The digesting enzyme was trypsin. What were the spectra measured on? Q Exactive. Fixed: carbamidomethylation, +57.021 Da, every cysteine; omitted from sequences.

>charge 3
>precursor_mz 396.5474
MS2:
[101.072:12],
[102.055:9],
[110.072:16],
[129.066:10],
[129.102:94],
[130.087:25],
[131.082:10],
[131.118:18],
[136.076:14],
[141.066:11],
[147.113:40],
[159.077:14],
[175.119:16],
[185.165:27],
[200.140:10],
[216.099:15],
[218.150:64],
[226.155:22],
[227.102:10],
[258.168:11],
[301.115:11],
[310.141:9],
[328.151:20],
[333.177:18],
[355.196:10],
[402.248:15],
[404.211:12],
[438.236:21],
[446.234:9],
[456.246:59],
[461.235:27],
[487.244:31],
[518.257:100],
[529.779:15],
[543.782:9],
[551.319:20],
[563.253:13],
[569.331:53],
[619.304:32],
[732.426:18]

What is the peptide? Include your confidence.
KPETITGGADAK (0.99)

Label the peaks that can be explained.
* 518.26 = y6
* 129.10 = y1-H2O
* 218.15 = y2
* 456.25 = b4
* 569.33 = b5
* 147.11 = y1
* 619.30 = y7
* 461.24 = y5
* 130.09 = y1-NH3
* 226.16 = b2
* 438.24 = b4-H2O
* 328.15 = PET internal
* 551.32 = b5-H2O
* 333.18 = y3
* 216.10 = TGG internal
* 159.08 = TG internal
* 404.21 = y4
* 101.07 = GA-CO internal
* 141.07 = TG-H2O internal
* 301.12 = GGAD internal
* 131.08 = TG-CO internal
* 355.20 = b3
* 227.10 = PE internal
* 200.14 = y2-H2O
* 129.07 = GA internal
* 102.06 = imm(E)
* 310.14 = PET-H2O internal

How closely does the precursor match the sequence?
Calculated m/z 396.5471 implies an error of +0.8 ppm.

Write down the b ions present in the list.
b2, b3, b4 and b5.